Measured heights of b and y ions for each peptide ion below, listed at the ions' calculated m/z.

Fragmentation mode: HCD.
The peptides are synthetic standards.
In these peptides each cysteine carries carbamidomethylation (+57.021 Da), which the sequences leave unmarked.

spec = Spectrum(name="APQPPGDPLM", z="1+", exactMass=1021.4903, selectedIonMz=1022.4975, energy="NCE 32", masses=np.array([169.10, 263.14, 297.16, 360.20, 394.21, 475.22, 548.28, 629.30, 663.31, 726.35, 873.45, 951.46]), heights=np.array([1, 1, 4, 11, 5, 1, 1, 12, 13, 100, 2, 1]), ion=["b2", "y2", "b3", "y3", "b4", "y4", "b6", "y6", "b7", "y7", "b9", "y9"])

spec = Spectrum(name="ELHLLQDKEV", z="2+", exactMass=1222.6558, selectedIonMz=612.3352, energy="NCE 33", masses=np.array([118.09, 243.13, 247.13, 375.22, 380.19, 489.27, 490.25, 491.27, 493.28, 547.81, 553.80, 606.36, 618.31, 731.39, 734.42, 844.48, 849.45, 977.54, 981.54]), heights=np.array([11, 6, 5, 16, 100, 8, 12, 36, 43, 4, 23, 25, 10, 23, 18, 22, 25, 7, 13]), ion=["y1", "b2", "y2", "y3", "b3", "b8++", "y4", "y8++", "b4", "y9++", "b9++", "b5", "y5", "y6", "b6", "y7", "b7", "b8", "y8"])

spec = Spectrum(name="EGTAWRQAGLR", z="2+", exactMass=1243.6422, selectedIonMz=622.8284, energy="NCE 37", masses=np.array([175.12, 187.07, 288.12, 288.20, 345.22, 350.71, 359.16, 416.26, 443.75, 479.27, 529.80, 544.32, 545.24, 558.31, 701.34, 829.40, 900.43, 957.45, 1070.54]), heights=np.array([100, 24, 24, 5, 21, 4, 7, 31, 7, 8, 6, 58, 3, 96, 14, 7, 7, 24, 18]), ion=["y1", "b2", "b3", "y2", "y3", "y6++", "b4", "y4", "y7++", "y8++", "y9++", "y5", "b5", "y10++", "b6", "b7", "b8", "b9", "b10"])

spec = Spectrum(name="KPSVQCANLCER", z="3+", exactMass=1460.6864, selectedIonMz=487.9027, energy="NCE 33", masses=np.array([175.12, 226.15, 232.60, 270.66, 289.14, 304.16, 313.19, 350.68, 386.19, 412.26, 464.19, 499.76, 540.31, 577.28, 691.32, 700.34, 762.36, 771.38, 885.42, 922.39]), heights=np.array([29, 18, 2, 17, 4, 23, 3, 12, 5, 30, 76, 4, 53, 64, 100, 30, 27, 16, 17, 13]), ion=["y1", "b2", "y3++", "b5++", "y4++", "y2", "b3", "b6++", "b7++", "b4", "y3", "b9++", "b5", "y4", "y5", "b6", "y6", "b7", "b8", "y7"])

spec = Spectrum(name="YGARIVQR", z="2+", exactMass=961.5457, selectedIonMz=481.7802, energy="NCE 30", masses=np.array([175.12, 221.09, 292.13, 303.18, 336.22, 394.72, 400.25, 402.25, 448.23, 515.33, 561.31, 660.38, 788.44]), heights=np.array([100, 30, 3, 19, 3, 8, 8, 23, 18, 41, 13, 43, 70]), ion=["y1", "b2", "b3", "y2", "y5++", "b7++", "y7++", "y3", "b4", "y4", "b5", "b6", "b7"])

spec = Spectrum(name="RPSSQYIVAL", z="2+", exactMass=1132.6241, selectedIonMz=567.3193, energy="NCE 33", masses=np.array([132.10, 203.14, 278.65, 302.21, 360.18, 416.72, 466.25, 501.77, 556.28, 719.35, 832.43, 931.50, 1002.54]), heights=np.array([31, 43, 2, 3, 15, 18, 15, 4, 28, 98, 100, 64, 20]), ion=["y1", "y2", "b5++", "y3", "b6++", "b7++", "b8++", "b9++", "b5", "b6", "b7", "b8", "b9"])

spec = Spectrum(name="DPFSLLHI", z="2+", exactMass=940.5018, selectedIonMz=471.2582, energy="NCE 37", masses=np.array([132.10, 213.09, 269.16, 360.16, 382.24, 413.74, 447.19, 495.33, 560.27, 582.36, 729.43]), heights=np.array([2, 22, 100, 4, 16, 3, 2, 4, 1, 19, 11]), ion=["y1", "b2", "y2", "b3", "y3", "y7++", "b4", "y4", "b5", "y5", "y6"])

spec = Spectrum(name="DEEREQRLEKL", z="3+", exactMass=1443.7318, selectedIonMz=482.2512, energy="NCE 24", masses=np.array([132.10, 245.08, 260.20, 374.12, 393.75, 458.27, 472.22, 502.32, 528.76, 536.32, 593.28, 600.84, 657.33, 659.26]), heights=np.array([41, 13, 10, 3, 74, 3, 5, 2, 2, 12, 31, 15, 100, 28]), ion=["y1", "b2", "y2", "b3", "y6++", "y7++", "b7++", "y4", "b8++", "y8++", "b9++", "y9++", "b10++", "b5"])

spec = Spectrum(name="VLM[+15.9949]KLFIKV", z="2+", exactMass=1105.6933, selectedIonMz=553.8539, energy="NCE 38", masses=np.array([118.09, 213.16, 246.18, 360.20, 447.78, 506.33, 601.37, 619.42, 747.51, 748.44, 894.55]), heights=np.array([23, 46, 100, 27, 13, 25, 23, 19, 24, 27, 26]), ion=["y1", "b2", "y2", "b3", "y7++", "y4", "b5", "y5", "y6", "b6", "y7"])

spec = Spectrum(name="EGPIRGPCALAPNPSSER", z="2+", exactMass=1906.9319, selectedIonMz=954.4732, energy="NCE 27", masses=np.array([175.12, 553.31, 575.28, 610.33, 786.37, 857.41, 861.44, 867.41, 867.42, 889.95, 1051.54, 1122.57, 1298.62, 1333.67, 1355.64, 1733.83]), heights=np.array([14, 9, 5, 3, 10, 6, 4, 4, 4, 100, 3, 11, 4, 7, 13, 8]), ion=["y1", "b5", "y5", "b6", "y7", "y8", "y16++", "b8", "b17++", "y17++", "b10", "b11", "y12", "b13", "y13", "b17"])

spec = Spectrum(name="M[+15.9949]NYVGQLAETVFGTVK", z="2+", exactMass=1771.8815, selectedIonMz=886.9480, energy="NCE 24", masses=np.array([147.11, 246.18, 262.09, 347.23, 404.25, 425.15, 524.22, 551.32, 581.24, 625.34, 650.39, 674.88, 709.30, 751.43, 756.41, 813.43, 822.38, 880.48, 893.42, 951.51, 1022.46, 1064.60, 1123.51, 1192.66, 1222.58, 1249.68, 1348.75, 1369.65, 1426.67, 1511.81, 1527.71, 1625.85]), heights=np.array([3, 4, 49, 3, 12, 71, 40, 17, 6, 1, 6, 1, 9, 12, 6, 1, 11, 20, 4, 44, 3, 29, 2, 13, 2, 100, 44, 2, 1, 12, 1, 1]), ion=["y1", "y2", "b2", "y3", "y4", "b3", "b4", "y5", "b5", "y12++", "y6", "y13++", "b6", "y7", "y14++", "y15++", "b7", "y8", "b8", "y9", "b9", "y10", "b10", "y11", "b11", "y12", "y13", "b12", "b13", "y14", "b14", "y15"])

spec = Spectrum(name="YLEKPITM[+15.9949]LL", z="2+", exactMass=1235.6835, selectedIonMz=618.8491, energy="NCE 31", masses=np.array([132.10, 245.19, 277.15, 392.22, 406.20, 423.24, 493.27, 496.76, 534.29, 537.32, 553.30, 631.34, 703.41, 744.43, 831.50, 845.48, 960.54, 992.51, 1073.63, 1105.60]), heights=np.array([21, 71, 100, 10, 20, 8, 10, 41, 10, 2, 7, 4, 44, 22, 24, 33, 65, 94, 14, 17]), ion=["y1", "y2", "b2", "y3", "b3", "b7++", "y4", "b8++", "b4", "y9++", "b9++", "b5", "y6", "b6", "y7", "b7", "y8", "b8", "y9", "b9"])